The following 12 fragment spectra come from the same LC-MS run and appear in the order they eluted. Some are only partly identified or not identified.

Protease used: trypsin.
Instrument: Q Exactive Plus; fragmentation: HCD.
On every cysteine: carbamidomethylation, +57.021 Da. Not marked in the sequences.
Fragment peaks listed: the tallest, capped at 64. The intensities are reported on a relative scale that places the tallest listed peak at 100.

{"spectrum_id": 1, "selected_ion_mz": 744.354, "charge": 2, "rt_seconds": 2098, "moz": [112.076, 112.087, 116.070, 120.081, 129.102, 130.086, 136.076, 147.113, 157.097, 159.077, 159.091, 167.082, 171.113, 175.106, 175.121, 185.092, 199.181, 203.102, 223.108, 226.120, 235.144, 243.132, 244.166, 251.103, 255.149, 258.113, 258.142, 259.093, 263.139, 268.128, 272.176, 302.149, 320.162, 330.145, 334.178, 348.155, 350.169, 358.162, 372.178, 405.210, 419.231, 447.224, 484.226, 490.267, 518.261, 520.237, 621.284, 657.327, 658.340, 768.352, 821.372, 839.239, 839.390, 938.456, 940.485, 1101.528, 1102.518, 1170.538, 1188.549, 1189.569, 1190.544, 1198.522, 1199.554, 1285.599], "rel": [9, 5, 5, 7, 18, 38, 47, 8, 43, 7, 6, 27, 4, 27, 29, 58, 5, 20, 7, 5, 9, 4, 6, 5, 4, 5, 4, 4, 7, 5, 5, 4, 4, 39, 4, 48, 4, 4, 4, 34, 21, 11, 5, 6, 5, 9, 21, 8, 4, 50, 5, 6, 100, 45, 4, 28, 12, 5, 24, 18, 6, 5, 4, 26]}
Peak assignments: -
Peptide call: not identified
Measured neutral mass: 1486.693 Da

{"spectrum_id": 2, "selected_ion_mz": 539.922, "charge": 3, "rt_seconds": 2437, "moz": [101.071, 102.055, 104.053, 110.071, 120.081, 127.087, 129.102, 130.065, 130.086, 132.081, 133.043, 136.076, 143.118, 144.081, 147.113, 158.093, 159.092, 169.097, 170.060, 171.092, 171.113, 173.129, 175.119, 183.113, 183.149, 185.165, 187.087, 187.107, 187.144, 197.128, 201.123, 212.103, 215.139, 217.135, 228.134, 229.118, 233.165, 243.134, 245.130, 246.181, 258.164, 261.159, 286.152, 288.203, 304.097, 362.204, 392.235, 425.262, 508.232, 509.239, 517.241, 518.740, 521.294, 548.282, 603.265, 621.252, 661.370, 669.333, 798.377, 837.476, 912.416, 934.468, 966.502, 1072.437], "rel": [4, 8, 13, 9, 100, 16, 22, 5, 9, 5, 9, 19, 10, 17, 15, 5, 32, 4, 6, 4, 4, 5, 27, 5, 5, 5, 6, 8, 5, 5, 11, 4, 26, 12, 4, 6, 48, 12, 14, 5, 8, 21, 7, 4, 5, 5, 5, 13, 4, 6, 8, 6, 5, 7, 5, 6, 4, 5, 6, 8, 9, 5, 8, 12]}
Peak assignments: 175.119 [y(1)]; 288.203 [y(2)]; 425.262 [y(3)]; 669.333 [y(5)]; 798.377 [y(6)]; 912.416 [y(7)]; 1072.437 [y(8)]; 261.159 [b(2)]; 158.093 [y(1)-NH3]; 621.252 [y(9)-NH3++]; 233.165 [a(2)]; 102.055 [imm E]; 110.071 [imm H]; 120.081 [imm F]; 133.043 [imm C(cam)]; 159.092 [imm W]
Peptide call: FLVWCNEEDHLR [0.80] or FLVWCNEEDHIR [0.15]
These differ only by I and L, which have the same mass.
Measured neutral mass: 1616.744 Da

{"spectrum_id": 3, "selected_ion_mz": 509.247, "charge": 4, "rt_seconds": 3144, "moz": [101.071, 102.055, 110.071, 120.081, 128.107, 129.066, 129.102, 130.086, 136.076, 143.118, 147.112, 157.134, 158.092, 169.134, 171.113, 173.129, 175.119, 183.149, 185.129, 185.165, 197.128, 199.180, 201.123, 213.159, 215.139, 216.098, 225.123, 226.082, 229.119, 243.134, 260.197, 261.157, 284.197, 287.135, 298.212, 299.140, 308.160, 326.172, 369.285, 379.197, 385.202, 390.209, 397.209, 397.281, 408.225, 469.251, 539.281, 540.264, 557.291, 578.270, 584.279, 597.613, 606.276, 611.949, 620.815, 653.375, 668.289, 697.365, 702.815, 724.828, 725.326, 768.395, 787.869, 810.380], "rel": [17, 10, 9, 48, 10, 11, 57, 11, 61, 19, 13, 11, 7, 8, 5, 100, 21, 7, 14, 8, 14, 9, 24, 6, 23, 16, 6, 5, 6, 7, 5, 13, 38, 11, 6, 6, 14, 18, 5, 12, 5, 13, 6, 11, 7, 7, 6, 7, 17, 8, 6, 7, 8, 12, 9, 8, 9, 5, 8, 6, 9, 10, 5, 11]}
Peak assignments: 175.119 [y(1)]; 390.209 [y(3)]; 668.289 [y(11)++]; 724.828 [y(12)++]; 201.123 [b(2)]; 158.092 [y(1)-NH3]; 173.129 [a(2)]; 284.197 [AVI internal]; 287.135 [TNA internal]; 101.071 [imm Q]; 120.081 [imm F]; 136.076 [imm Y]; 725.326 [y(12)++ 13C]
Peptide call: TVTNAVITVPAYFNDSQR with a calcium ion in place of two protons (+37.947 Da); the site is not settled [0.35]
Measured neutral mass: 2032.959 Da

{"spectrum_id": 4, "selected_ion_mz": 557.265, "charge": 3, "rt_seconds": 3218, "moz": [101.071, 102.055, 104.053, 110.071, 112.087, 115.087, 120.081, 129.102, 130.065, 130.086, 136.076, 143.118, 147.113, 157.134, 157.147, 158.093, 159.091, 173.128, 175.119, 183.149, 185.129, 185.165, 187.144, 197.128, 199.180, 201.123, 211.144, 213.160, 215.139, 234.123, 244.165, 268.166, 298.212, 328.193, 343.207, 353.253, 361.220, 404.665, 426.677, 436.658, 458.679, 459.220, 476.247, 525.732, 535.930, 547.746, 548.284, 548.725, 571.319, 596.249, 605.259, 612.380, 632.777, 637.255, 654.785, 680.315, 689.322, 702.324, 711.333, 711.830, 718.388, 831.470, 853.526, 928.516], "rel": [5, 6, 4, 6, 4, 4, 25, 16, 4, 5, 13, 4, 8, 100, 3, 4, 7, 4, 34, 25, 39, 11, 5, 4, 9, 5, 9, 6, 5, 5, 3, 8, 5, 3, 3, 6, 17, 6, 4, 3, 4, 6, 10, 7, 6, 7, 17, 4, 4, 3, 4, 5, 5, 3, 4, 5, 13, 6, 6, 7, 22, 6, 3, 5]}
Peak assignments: 175.119 [y(1)]; 361.220 [y(3)]; 476.247 [y(4)]; 637.255 [y(11)++]; 185.129 [b(2)]; 298.212 [b(3)]; 158.093 [y(1)-NH3]; 343.207 [y(3)-H2O]; 459.220 [y(4)-NH3]; 605.259 [y(11)-CH4SO++]; 157.134 [a(2)]; 535.930 [prec-CH4SO+++]; 102.055 [imm E]; 104.053 [imm M]; 112.087 [imm R-NH3]
Peptide call: AILVDLEPGTM(+15.99)DSVR and a calcium ion in place of two protons (+37.947 Da), position not fixed by the fragments [0.20] or AILVDLEP(+15.99)GTMDSVR, carrying a calcium ion in place of two protons (+37.947 Da) at an undetermined site [0.15]
Positional isomers that this scan does not fully resolve.
Measured neutral mass: 1668.773 Da

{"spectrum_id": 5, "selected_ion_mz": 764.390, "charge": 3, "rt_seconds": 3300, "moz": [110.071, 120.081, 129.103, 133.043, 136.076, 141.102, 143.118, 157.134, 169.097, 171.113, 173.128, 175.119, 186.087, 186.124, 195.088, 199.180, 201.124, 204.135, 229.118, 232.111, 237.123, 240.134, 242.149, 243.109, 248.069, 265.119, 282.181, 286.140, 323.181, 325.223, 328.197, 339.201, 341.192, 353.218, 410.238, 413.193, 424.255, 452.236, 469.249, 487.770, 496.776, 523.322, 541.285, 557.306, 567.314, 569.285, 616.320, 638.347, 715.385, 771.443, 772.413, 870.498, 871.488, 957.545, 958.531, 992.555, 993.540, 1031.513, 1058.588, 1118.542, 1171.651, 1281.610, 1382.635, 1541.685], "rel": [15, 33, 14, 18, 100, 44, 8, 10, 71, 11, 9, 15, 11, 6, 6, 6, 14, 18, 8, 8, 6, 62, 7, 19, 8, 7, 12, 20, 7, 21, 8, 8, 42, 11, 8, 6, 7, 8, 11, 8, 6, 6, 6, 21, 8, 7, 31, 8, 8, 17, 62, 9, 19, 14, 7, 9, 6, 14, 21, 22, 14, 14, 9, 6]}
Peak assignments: -
Peptide call: not identified
Measured neutral mass: 2290.148 Da

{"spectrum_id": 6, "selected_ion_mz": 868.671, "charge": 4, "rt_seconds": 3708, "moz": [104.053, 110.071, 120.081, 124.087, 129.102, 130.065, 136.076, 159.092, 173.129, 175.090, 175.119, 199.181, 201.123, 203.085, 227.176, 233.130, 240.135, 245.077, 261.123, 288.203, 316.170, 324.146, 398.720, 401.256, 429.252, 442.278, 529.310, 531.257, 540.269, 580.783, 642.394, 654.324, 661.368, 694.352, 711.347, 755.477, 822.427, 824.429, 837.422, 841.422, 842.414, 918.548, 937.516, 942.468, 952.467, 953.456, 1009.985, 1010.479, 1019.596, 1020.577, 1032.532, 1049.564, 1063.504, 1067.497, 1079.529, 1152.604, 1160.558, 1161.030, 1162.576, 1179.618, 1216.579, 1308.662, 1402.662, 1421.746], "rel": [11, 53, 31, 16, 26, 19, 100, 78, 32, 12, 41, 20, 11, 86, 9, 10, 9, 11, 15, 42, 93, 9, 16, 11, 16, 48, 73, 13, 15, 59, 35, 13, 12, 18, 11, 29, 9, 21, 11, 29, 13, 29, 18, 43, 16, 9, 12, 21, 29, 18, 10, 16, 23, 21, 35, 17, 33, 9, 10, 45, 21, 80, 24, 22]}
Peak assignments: 175.119 [y(1)]; 288.203 [y(2)]; 694.352 [y(5)]; 841.422 [y(6)]; 942.468 [y(7)]; 1079.529 [y(8)]; 540.269 [y(8)++]; 1216.579 [y(9)]; 1402.662 [y(10)]; 822.427 [y(12)++]; 952.467 [y(14)++]; 1009.985 [y(15)++]; 1067.497 [y(16)++]; 261.123 [b(2)]; 654.324 [b(5)]; 711.347 [b(6)]; 824.429 [b(7)]; 937.516 [b(8)]; 1152.604 [b(10)]; 531.257 [y(8)-H2O++]; 233.130 [a(2)]; 199.181 [II-CO internal]; 227.176 [II internal]; 324.146 [WH internal]; 661.368 [PIE(+14.02)HGI internal]; 104.053 [imm M]; 110.071 [imm H]; 120.081 [imm F]; 136.076 [imm Y]; 159.092 [imm W]; 1010.479 [y(15)++ 13C]
Peptide call: YPIE(+14.02)HGIITNWDDMEKIWHHTFYNELR [0.85]
Calculated monoisotopic mass: 3470.6506 Da
Measured neutral mass: 3470.655 Da

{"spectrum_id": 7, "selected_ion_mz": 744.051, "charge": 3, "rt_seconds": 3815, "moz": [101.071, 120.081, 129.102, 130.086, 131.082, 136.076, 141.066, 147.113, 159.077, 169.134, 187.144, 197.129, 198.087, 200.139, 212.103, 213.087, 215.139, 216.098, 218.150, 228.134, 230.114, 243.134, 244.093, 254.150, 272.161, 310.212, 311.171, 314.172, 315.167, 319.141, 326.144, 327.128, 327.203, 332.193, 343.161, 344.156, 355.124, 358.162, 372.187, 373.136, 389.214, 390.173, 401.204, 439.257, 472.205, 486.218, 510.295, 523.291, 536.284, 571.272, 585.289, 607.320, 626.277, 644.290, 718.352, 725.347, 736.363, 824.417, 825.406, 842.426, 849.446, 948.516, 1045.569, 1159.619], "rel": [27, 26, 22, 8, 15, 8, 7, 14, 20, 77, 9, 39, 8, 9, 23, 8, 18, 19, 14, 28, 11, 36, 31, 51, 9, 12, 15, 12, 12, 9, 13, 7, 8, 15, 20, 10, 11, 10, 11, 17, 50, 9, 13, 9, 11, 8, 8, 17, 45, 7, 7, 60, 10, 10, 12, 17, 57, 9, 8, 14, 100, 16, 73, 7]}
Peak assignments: -
Peptide call: unknown
Measured neutral mass: 2229.131 Da

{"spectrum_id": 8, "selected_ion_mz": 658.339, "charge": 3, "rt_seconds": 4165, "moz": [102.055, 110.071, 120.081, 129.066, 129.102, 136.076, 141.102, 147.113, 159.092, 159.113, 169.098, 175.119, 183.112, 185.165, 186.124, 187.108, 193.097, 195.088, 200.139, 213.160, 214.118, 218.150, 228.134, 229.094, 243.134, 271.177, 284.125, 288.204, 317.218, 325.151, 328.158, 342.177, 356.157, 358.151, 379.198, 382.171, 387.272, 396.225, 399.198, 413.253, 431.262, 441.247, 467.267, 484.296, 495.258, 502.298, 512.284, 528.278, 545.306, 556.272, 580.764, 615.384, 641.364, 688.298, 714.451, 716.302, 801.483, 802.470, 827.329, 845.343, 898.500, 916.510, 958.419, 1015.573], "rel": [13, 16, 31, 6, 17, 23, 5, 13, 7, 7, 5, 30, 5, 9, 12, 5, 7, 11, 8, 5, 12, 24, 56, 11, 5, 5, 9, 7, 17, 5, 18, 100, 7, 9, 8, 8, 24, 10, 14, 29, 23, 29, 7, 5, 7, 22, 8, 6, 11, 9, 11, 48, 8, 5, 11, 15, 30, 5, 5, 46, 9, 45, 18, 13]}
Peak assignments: 288.204 [y(2)]; 387.272 [y(3)]; 502.298 [y(4)]; 615.384 [y(5)]; 714.451 [y(6)]; 801.483 [y(7)]; 916.510 [y(8)]; 1015.573 [y(9)]; 195.088 [b(2)]; 358.151 [b(3)]; 716.302 [b(7)]; 845.343 [b(8)]; 958.419 [b(9)]; 271.177 [y(2)-NH3]; 898.500 [y(8)-H2O]; 827.329 [b(8)-H2O]; 102.055 [imm E]; 110.071 [imm H]; 136.076 [imm Y]
Peptide call: GHYTEGAELVDSVLDVVR(+14.02) [0.35] or GHYTEGAELVDSVLD(+14.02)VVR [0.30]
Positional isomers that this scan does not fully resolve.
Measured neutral mass: 1971.995 Da

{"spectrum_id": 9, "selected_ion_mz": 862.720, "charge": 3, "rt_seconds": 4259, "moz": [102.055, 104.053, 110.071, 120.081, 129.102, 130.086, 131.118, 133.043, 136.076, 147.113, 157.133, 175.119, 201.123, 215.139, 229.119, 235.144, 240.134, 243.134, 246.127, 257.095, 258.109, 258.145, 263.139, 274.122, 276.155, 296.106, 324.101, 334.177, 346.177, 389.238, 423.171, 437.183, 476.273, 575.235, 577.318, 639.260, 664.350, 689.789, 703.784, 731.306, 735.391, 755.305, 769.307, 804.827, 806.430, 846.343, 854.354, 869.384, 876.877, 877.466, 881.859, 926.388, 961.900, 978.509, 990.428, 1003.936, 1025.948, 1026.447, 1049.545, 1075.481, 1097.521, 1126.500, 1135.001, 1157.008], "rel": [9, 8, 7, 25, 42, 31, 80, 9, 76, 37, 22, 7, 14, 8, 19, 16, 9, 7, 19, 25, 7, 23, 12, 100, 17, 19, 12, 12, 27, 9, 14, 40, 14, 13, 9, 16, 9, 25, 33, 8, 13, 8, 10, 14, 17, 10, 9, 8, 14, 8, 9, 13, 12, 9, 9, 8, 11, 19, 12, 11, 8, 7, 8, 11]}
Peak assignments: 147.113 [y(1)]; 276.155 [y(2)]; 389.238 [y(3)]; 476.273 [y(4)]; 577.318 [y(5)]; 664.350 [y(6)]; 735.391 [y(7)]; 806.430 [y(8)]; 877.466 [y(9)]; 978.509 [y(10)]; 1049.545 [y(11)]; 990.428 [y(18)++]; 1025.948 [y(19)++]; 1075.481 [y(20)++]; 1157.008 [y(21)++]; 274.122 [b(2)]; 437.183 [b(3)]; 129.102 [y(1)-H2O]; 130.086 [y(1)-NH3]; 258.145 [y(2)-H2O]; 246.127 [a(2)]; 201.123 [SL internal]; 215.139 [LE-CO internal]; 229.119 [LD internal]; 235.144 [YV-CO internal]; 243.134 [LE internal]; 258.109 [QE internal]; 263.139 [YV internal]; 296.106 [CY-CO internal]; 324.101 [CY internal]; 334.177 [YVA internal]; 423.171 [CYV internal]; 102.055 [imm E]; 104.053 [imm M]; 120.081 [imm F]; 133.043 [imm C(cam)]; 136.076 [imm Y]; 1026.447 [y(19)++ 13C]
Peptide call: LCYVALDFEQEMATAAASTSLEK + a calcium ion in place of two protons (+37.947 Da) (site open) [0.90]
Measured neutral mass: 2585.138 Da

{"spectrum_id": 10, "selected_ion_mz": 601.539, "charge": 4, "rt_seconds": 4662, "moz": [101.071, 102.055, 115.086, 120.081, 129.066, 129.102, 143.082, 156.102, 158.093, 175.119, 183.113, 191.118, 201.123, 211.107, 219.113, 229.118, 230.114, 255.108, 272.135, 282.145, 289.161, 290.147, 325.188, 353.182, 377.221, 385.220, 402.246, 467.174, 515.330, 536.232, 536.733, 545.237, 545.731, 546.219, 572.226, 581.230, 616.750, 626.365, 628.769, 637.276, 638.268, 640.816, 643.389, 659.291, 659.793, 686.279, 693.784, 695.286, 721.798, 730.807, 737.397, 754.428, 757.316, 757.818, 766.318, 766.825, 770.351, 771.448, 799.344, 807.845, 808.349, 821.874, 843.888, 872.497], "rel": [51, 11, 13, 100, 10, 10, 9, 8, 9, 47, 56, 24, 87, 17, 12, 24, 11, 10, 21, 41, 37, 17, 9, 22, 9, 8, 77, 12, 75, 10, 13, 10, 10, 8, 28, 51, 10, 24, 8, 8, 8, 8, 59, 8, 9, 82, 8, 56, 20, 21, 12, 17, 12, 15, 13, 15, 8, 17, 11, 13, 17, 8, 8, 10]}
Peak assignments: 175.119 [y(1)]; 289.161 [y(2)]; 402.246 [y(3)]; 515.330 [y(4)]; 643.389 [y(5)]; 771.448 [y(6)]; 872.497 [y(7)]; 770.351 [y(14)++]; 843.888 [y(15)++]; 229.118 [b(2)]; 158.093 [y(1)-NH3]; 272.135 [y(2)-NH3]; 385.220 [y(3)-NH3]; 626.365 [y(5)-NH3]; 754.428 [y(6)-NH3]; 211.107 [b(2)-H2O]; 282.145 [b(3)-H2O]; 353.182 [b(4)-H2O]; 102.055 [a(1)]; 201.123 [a(2)]; 115.086 [AA-CO internal]; 143.082 [AA internal]; 191.118 [AF-CO internal]; 219.113 [AF internal]; 230.114 [TQ internal]; 290.147 [AAF internal]; 101.071 [imm Q]; 120.081 [imm F]
Peptide call: EVAAFAQFGSDLDAATQQLLNR + a calcium ion in place of two protons (+37.947 Da) (site open) [0.40]
Measured neutral mass: 2402.127 Da

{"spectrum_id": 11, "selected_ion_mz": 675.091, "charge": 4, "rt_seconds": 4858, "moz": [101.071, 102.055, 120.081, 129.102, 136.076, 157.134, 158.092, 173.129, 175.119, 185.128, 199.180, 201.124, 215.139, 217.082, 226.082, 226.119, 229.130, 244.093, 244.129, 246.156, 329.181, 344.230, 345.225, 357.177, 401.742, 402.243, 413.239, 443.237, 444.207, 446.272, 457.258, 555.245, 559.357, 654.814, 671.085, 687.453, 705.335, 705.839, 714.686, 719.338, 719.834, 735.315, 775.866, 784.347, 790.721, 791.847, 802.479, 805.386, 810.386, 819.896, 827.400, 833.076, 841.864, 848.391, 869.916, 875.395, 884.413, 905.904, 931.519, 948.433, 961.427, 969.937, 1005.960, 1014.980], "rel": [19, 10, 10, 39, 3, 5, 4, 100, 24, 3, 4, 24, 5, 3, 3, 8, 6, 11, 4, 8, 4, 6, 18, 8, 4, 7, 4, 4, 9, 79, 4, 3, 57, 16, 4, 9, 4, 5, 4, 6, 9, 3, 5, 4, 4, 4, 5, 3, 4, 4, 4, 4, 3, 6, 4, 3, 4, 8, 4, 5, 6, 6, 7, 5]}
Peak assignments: 175.119 [y(1)]; 246.156 [y(2)]; 345.225 [y(3)]; 446.272 [y(4)]; 559.357 [y(5)]; 687.453 [y(6)]; 344.230 [y(6)++]; 802.479 [y(7)]; 401.742 [y(7)++]; 931.519 [y(8)]; 833.076 [y(22)+++]; 201.124 [b(2)]; 329.181 [b(3)]; 444.207 [b(4)]; 158.092 [y(1)-NH3]; 229.130 [y(2)-NH3]; 457.258 [y(8)-H2O++]; 173.129 [a(2)]; 157.134 [IA-CO internal]; 185.128 [IA internal]; 215.139 [LT internal]; 217.082 [SE internal]; 244.093 [QD internal]; 244.129 [DK internal]; 357.177 [LQD internal]; 413.239 [DIIA internal]; 101.071 [imm Q]; 102.055 [imm E]
Peptide call: SLQDIIAILGMDELSEEDKLTVAR with a calcium ion in place of two protons (+37.947 Da); the site is not settled [0.40]
Measured neutral mass: 2696.335 Da

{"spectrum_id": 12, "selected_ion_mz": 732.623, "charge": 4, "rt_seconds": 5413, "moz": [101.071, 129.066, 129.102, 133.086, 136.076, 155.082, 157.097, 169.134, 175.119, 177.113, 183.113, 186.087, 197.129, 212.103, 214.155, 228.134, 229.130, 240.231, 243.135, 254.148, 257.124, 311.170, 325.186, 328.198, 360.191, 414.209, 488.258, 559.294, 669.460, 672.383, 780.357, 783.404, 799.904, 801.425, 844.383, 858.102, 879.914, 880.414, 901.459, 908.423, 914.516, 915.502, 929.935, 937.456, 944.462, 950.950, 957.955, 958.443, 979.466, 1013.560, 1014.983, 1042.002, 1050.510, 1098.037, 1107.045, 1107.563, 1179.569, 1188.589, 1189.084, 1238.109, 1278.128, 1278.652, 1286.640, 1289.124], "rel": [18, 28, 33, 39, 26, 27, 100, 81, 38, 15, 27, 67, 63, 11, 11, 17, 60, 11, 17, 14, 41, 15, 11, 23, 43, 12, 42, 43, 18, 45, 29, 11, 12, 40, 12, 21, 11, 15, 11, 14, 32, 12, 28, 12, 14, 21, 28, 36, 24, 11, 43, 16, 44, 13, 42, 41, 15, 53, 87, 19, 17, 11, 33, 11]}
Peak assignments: 175.119 [y(1)]; 488.258 [y(5)]; 559.294 [y(6)]; 672.383 [y(7)]; 801.425 [y(8)]; 914.516 [y(9)]; 1013.560 [y(10)]; 929.935 [y(17)++]; 979.466 [y(18)++]; 1014.983 [y(19)++]; 1050.510 [y(20)++]; 1107.045 [y(21)++]; 1188.589 [y(22)++]; 1238.109 [y(23)++]; 1286.640 [y(24)++]; 157.097 [b(2)]; 228.134 [b(3)]; 229.130 [y(2)-NH3]; 414.209 [y(4)-NH3]; 783.404 [y(8)-H2O]; 1042.002 [y(20)-NH3++]; 1098.037 [y(21)-H2O++]; 1179.569 [y(22)-H2O++]; 1278.128 [y(24)-NH3++]; 129.102 [a(2)]; 101.071 [GA-CO internal]; 129.066 [GA internal]; 169.134 [PV-CO internal]; 186.087 [NA internal]; 197.129 [PV internal]; 243.135 [LE internal]; 257.124 [NAA internal]; 325.186 [GAPV internal]; 360.191 [PVY internal]; 136.076 [imm Y]; 1189.084 [y(22)++ 13C]
Peptide call: VGAGAPVYLAAVMEYLAAEVLELAGNAAR and a calcium ion in place of two protons (+37.947 Da), position not fixed by the fragments [0.90]
Measured neutral mass: 2926.463 Da